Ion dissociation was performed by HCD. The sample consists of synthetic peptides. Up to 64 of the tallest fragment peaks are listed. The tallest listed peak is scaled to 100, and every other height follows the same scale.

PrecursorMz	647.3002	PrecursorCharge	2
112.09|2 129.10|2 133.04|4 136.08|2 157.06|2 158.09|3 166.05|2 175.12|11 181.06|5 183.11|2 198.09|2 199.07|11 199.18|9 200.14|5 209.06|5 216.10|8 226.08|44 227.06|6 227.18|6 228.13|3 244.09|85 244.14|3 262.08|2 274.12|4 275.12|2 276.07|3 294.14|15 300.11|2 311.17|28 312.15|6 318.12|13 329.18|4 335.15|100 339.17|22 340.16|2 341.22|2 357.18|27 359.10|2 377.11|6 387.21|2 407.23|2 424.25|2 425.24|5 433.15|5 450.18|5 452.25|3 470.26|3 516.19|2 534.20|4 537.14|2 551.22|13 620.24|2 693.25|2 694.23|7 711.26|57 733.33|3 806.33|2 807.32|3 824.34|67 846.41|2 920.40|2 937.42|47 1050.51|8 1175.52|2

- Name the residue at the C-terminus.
  R = arginine.

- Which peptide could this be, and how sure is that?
  ENILLC(+57.02)TDC(+57.02)R - confident, 99%

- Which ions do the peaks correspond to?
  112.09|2 [R-NH3 immonium] 129.10|2 [?] 133.04|4 [C(cam) immonium] 136.08|2 [?] 157.06|2 [?] 158.09|3 [y1-NH3] 166.05|2 [?] 175.12|11 [y1] 181.06|5 [?] 183.11|2 [?] 198.09|2 [?] 199.07|11 [?] 199.18|9 [IL-CO internal] 200.14|5 [NI-CO internal] 209.06|5 [?] 216.10|8 [a2] 226.08|44 [b2-H2O] 227.06|6 [b2-NH3] 227.18|6 [IL internal] 228.13|3 [NI internal] 244.09|85 [b2] 244.14|3 [?] 262.08|2 [C(+57.02)T internal] 274.12|4 [LC(+57.02) internal] 275.12|2 [?] 276.07|3 [DC(+57.02) internal] 294.14|15 [?] 300.11|2 [?] 311.17|28 [?] 312.15|6 [?] 318.12|13 [y2-NH3] 329.18|4 [a3] 335.15|100 [y2] 339.17|22 [b3-H2O] 340.16|2 [?] 341.22|2 [NIL internal] 357.18|27 [b3] 359.10|2 [C(+57.02)TD-H2O internal] 377.11|6 [C(+57.02)TD internal] 387.21|2 [LLC(+57.02) internal] 407.23|2 [?] 424.25|2 [?] 425.24|5 [?] 433.15|5 [y3-NH3] 450.18|5 [y3] 452.25|3 [b4-H2O] 470.26|3 [b4] 516.19|2 [?] 534.20|4 [y4-NH3] 537.14|2 [C(+57.02)TDC(+57.02) internal] 551.22|13 [y4] 620.24|2 [?] 693.25|2 [y5-H2O] 694.23|7 [y5-NH3] 711.26|57 [y5] 733.33|3 [?] 806.33|2 [y6-H2O] 807.32|3 [y6-NH3] 824.34|67 [y6] 846.41|2 [?] 920.40|2 [y7-NH3] 937.42|47 [y7] 1050.51|8 [y8] 1175.52|2 [?]

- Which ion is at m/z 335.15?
  For m/z 335.15, the assignment is y2: the last 2 residues (CR), charge 1+.